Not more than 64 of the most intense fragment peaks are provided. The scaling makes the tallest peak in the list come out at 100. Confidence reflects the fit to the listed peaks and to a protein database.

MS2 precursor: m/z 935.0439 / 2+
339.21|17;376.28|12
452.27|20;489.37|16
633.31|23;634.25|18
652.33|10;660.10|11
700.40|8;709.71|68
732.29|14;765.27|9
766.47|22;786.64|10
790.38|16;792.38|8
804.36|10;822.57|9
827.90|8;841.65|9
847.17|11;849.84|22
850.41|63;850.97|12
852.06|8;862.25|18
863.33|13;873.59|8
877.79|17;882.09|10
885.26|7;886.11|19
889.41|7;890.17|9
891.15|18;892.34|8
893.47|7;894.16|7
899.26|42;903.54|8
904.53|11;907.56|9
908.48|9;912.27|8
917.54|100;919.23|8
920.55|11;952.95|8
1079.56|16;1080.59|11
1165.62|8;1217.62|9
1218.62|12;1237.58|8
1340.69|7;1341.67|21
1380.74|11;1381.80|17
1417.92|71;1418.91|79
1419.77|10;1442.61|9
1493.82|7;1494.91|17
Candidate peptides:
#1 (+42.01)-GAPALPQIWQLYLK(+229.16) - secure
Modifications: acetylation on the N-terminus and a TMT 6/10/11-plex tag on K14
Theoretical neutral mass: 1868.0763 Da
Precursor mass error: -1.6 ppm
Protein: Baculoviral IAP repeat-containing protein 5 (Birc5, O70201)
Residues: 2-15
Order not shown by the fragments: G1-A2, P3-A4, P6-I8, W9-L11
Ions assigned: 376.28 y1, 489.37 y2, 652.33 y3, 1079.56 y6, 1417.92 y9, 709.71 y9^2, 850.41 y12^2, 339.21 b4, 452.27 b5, 790.38 b8, 1217.62 b11, 1380.74 b12, 1493.82 b13, 1080.59 y6 iso1, 1418.91 y9 iso1

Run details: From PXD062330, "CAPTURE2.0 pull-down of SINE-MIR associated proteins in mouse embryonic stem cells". Source organism: Mus musculus. The sample: strain: embryonic stem cells; material: cells; extract: CAPTURE2.0 biotin pull-down (biotinylated dCas9 with MIR-targeting sgRNAs). Digestion protease: trypsin. Instrument used: Orbitrap Eclipse. Fragmentation used: CID. Expect fragment mass errors of up to 0.5 m/z.